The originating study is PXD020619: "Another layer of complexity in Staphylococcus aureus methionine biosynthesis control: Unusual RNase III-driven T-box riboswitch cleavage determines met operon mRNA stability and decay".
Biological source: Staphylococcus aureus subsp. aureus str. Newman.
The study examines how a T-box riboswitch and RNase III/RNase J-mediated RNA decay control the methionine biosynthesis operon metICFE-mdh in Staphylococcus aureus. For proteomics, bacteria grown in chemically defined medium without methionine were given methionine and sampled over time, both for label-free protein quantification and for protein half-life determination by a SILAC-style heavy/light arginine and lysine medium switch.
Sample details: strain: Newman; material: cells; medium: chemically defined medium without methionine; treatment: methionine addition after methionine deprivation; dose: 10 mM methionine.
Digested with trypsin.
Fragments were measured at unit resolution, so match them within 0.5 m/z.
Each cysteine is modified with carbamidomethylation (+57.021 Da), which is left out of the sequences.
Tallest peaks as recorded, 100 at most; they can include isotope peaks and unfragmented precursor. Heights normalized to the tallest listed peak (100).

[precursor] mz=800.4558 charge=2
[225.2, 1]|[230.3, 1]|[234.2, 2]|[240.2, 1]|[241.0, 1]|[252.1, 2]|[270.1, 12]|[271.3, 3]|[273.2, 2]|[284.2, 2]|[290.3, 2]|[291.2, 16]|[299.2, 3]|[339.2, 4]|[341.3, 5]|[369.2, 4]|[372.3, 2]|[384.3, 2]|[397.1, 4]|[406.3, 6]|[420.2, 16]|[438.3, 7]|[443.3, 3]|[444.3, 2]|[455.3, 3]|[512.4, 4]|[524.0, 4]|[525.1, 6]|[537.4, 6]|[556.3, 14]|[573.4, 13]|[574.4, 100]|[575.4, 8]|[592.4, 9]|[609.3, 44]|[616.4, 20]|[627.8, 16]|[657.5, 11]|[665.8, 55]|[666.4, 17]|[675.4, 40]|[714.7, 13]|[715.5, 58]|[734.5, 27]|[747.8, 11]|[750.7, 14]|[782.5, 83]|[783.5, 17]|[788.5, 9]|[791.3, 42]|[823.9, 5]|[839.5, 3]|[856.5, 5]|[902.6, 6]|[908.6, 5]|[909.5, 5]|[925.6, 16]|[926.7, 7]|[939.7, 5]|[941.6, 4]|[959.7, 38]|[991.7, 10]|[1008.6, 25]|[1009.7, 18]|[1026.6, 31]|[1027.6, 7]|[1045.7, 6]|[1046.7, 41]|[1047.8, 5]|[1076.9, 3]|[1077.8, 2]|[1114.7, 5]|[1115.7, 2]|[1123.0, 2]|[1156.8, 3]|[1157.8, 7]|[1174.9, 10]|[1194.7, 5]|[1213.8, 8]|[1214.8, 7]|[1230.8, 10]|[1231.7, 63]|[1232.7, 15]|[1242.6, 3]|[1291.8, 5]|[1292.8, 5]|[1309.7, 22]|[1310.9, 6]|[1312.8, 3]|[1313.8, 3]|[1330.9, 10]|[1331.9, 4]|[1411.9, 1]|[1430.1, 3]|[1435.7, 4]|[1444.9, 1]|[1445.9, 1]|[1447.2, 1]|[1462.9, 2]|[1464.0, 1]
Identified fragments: y(2) +K[Label:13C(6)15N(2)]K[Label:13C(6)15N(2)] 291.2 | y(3) +D 406.3 | y(5) +PA 574.4 | y(6) +T 675.4 | y(7) +L 788.5 | y(8) +N 902.6 | y(9) +G 959.7 | y(10) +S 1046.7 | y(10)(2+) 524.0 | y(11) +Q 1174.9 | y(12) +G 1231.7 | y(12)(2+) 616.4 | y(13) +V 1330.9 | y(13)(2+) 665.8 | y(14)(2+) +V 715.5 | b(3) +VAV 270.1 | b(4) +V 369.2 | b(10) 925.6 | b(11) +T 1026.6 | b(13) +PA 1194.7 | b(14) +D 1309.7 | y(2)-18 273.2 | y(5)-18 556.3 | y(6)-18 657.5 | y(9)-18 941.6 | y(13)-18 1312.8 | y(13)-17 1313.8 | b(6)-17 537.4 | b(11)-18 1008.6 | b(14)-18 1291.8 | a(4) 341.3 | p-18(2+) 791.3 | y(5) 13C 575.4 | b(10) 13C 926.7 | b(11)-18 13C 1009.7 | b(11) 13C 1027.6 | y(10) 13C 1047.8 | y(12) 13C 1232.7 | y(13) 13C 1331.9
Candidate: VAVVGQSGNLTPADK[Label:13C(6)15N(2)]K[Label:13C(6)15N(2)] - 99%
Modifications: a heavy SILAC label on K15 and a heavy SILAC label on K16; Elemental formula: C56[13C]12H118N16[15N]4O23; Monoisotopic mass: 1598.8963 Da; Matched intensity: 62%; Bonds covered: 12 of 15; Organism: Staphylococcus aureus; Measured neutral mass: 1598.897 Da; Residues the ladder does not order: V1-A2, P12-A13